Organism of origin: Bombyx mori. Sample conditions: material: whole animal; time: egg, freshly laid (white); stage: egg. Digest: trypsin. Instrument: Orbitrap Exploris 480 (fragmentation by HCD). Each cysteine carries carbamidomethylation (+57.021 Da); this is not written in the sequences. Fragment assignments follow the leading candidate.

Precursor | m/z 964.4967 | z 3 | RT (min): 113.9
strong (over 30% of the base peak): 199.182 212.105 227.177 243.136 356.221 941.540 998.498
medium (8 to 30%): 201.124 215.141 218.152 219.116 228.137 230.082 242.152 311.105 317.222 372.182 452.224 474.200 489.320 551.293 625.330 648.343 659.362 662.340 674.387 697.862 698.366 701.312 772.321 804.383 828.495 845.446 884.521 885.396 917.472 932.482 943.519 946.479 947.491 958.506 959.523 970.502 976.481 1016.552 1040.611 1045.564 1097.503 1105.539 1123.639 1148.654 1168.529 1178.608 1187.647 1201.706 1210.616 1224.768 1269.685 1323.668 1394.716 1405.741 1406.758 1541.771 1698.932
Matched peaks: {"218.152": "y2 +AK", "317.222": "y3 +V", "674.387": "y6 +EEV", "884.521": "y8 +PI", "941.540": "y9 +G", "1040.611": "y10 +V", "1187.647": "y11 +M(ox)", "947.491": "y17(2+)", "227.177": "b2 +IL", "998.498": "b9", "1323.668": "b12 +PEV", "662.340": "b12(2+)", "1394.716": "b13 +A", "697.862": "b13(2+)", "1541.771": "b14 +F", "201.124": "y2-NH3", "199.182": "a2", "958.506": "precursor-H2O(3+)", "242.152": "int. LAG", "372.182": "int. IEE"}
Putative peptide: ILAGDYDHLPEVAFYM(ox)VGPIEEVVAK
Match confidence: strong
Modified residues: oxidation on M16 | Elemental formula: C134H203N29O40S | Mass error: +7.6 ppm | Explained intensity: 42% | Backbone bonds with an ion: 12 of 25 | Stretches of unproven order: A3-L9, P10-V12, P19-I20, E21-V23, A25-K26